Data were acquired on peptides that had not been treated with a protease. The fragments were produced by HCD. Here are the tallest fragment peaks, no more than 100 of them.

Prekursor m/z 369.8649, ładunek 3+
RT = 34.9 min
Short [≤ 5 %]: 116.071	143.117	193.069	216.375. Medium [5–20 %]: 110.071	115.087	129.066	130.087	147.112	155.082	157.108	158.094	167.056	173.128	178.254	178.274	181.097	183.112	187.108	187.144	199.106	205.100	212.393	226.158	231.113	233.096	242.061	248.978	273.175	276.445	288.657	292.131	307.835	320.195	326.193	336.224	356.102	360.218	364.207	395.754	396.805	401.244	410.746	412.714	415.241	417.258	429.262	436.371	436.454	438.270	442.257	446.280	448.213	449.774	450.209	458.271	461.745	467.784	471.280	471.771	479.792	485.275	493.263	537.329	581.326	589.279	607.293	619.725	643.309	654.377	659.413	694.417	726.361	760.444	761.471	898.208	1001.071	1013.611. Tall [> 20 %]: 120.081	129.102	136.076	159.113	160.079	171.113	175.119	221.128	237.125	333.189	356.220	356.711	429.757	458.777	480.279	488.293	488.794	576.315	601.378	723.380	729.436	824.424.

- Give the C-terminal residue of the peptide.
  The residue is arginine (R).

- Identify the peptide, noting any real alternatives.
  SVPTFKDGTR (99%)

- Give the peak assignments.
  120.08: imm(F) | 157.11: y1-H2O | 158.09: y1-NH3 | 159.11: a2 | 175.12: y1 | 187.11: b2 | 288.66: y5 2+ | 333.19: y3 | 412.71: y7 2+ | 448.21: y4 | 576.32: y5 | 723.38: y6 | 824.42: y7

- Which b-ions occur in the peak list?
  b2.

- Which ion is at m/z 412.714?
  The ion y7 2+ accounts for m/z 412.714: the last 7 residues (TFKDGTR), charge 2+.